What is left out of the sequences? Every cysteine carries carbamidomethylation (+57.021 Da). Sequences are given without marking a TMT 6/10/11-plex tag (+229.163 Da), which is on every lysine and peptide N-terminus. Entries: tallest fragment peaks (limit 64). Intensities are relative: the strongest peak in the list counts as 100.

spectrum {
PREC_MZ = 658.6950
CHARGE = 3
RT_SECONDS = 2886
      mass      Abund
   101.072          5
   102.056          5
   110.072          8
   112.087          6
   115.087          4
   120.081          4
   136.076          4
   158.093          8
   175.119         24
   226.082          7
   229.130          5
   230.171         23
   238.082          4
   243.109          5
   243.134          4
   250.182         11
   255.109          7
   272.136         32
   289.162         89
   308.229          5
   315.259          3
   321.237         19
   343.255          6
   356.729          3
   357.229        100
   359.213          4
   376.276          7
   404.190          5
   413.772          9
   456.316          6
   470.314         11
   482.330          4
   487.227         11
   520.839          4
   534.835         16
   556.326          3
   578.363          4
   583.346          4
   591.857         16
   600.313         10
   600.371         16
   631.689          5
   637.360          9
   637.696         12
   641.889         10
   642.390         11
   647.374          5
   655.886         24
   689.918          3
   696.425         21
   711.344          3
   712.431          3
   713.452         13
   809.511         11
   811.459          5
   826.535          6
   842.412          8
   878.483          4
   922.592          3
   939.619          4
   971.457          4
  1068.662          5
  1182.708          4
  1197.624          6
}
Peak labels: [(175.119, "y(1)"), (289.162, "y(2)"), (404.190, "y(3)"), (343.255, "b(1)"), (250.182, "b(2)++"), (713.452, "b(4)"), (357.229, "b(4)++"), (826.535, "b(5)"), (413.772, "b(5)++"), (939.619, "b(6)"), (470.314, "b(6)++"), (1068.662, "b(7)"), (534.835, "b(7)++"), (1182.708, "b(8)"), (591.857, "b(8)++"), (655.886, "b(9)++"), (712.431, "b(10)++"), (158.093, "y(1)-NH3"), (272.136, "y(2)-NH3"), (487.227, "y(4)-CH4SO"), (600.313, "y(5)-CH4SO"), (842.412, "y(7)-CH4SO"), (971.457, "y(8)-CH4SO"), (1197.624, "y(10)-CH4SO"), (482.330, "b(2)-NH3"), (696.425, "b(4)-NH3"), (809.511, "b(5)-NH3"), (922.592, "b(6)-NH3"), (583.346, "b(8)-NH3++"), (647.374, "b(9)-NH3++"), (315.259, "a(1)"), (637.360, "precursor-CH4SO+++"), (243.109, "int. NQ"), (243.134, "int. LE"), (101.072, "immonium Q"), (102.056, "immonium E"), (112.087, "immonium R-NH3"), (230.171, "cleaved tag"), (637.696, "precursor-CH4SO+++ 13C")]
Candidate peptides:
- IRVDILENQLM[+15.9949]DNR, confident
Modifications: oxidation on M11 | Formula: C80[13C]4H145N24[15N]O27S | Calculated monoisotopic mass: 1973.0567 Da | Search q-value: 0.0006 | From protein: Glutathione S-transferase Mu 7 (Gstm7, Q80W21)

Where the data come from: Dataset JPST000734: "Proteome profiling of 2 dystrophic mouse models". The sample originates from Mus musculus. Sample details: strain: C57BL/6 background; material: tibialis anterior muscle; health: mixed: healthy and Duchenne muscular dystrophy models; multiplexed genotypes: wild type, mdx, mdx52 (3 mice each); fraction: IEF fraction 48. Enzyme: trypsin. Run on Q Exactive, fragmented with HCD.